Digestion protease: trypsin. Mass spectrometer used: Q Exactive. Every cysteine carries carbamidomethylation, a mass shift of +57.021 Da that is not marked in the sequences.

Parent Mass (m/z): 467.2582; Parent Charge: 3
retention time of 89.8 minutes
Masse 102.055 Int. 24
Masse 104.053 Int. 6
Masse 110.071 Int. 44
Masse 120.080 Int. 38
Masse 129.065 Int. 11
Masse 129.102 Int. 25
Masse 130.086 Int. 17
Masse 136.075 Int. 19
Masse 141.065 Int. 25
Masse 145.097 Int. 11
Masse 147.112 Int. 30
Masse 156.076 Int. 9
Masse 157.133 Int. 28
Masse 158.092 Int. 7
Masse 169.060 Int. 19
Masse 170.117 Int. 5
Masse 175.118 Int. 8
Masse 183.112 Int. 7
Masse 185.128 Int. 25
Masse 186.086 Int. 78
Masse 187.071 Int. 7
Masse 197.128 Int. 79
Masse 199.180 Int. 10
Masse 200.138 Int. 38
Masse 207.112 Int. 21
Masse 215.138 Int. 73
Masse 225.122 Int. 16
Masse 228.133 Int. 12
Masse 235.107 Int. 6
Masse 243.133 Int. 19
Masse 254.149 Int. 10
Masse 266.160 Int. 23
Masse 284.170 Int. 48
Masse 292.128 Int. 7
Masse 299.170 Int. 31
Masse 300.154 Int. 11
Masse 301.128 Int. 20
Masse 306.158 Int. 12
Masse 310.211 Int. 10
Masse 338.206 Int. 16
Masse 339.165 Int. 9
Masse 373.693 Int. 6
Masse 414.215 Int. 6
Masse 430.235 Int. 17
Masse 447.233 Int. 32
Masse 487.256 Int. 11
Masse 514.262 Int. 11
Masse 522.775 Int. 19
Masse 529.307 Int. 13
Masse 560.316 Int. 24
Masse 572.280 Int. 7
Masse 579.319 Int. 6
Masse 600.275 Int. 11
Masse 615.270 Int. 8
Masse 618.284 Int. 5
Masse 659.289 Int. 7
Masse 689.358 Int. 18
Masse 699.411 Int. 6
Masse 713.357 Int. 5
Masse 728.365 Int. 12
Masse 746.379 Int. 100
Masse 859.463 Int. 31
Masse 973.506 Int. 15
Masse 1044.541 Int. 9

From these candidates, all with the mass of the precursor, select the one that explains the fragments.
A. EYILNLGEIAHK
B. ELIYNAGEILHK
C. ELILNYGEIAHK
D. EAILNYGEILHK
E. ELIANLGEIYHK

Answer: E, ELIANLGEIYHK. Per candidate, the matched b and y ions number 3 for A, 6 for B, 7 for C, 6 for D and 15 for E.

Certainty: confident
Peak annotations:
746.379,y(6)+
186.086,int. AN
215.138,a(2)+
284.170,y(2)+
110.071,immonium H
200.138,int. NL-CO
447.233,y(3)+
859.463,y(7)+
299.170,int. IAN
147.112,y(1)+
157.133,int. IA-CO
129.102,y(1)-H2O+
185.128,int. IA
560.316,y(4)+
102.055,a(1)+
266.160,y(2)-H2O+
301.128,int. YH
522.775,y(9)++
169.060,int. GE-H2O
243.133,b(2)+
136.075,immonium Y
689.358,y(5)+
130.086,y(1)-NH3+
430.235,y(7)++
225.122,b(2)-H2O+
338.206,b(3)-H2O+
973.506,y(8)+
728.365,y(6)-H2O+
228.133,int. NL
514.262,y(9)-NH3++
487.256,y(8)++
300.154,int. LGE
1044.541,y(9)+
158.092,int. AN-CO
187.071,int. GE
414.215,int. IYH
373.693,y(6)++
579.319,y(10)++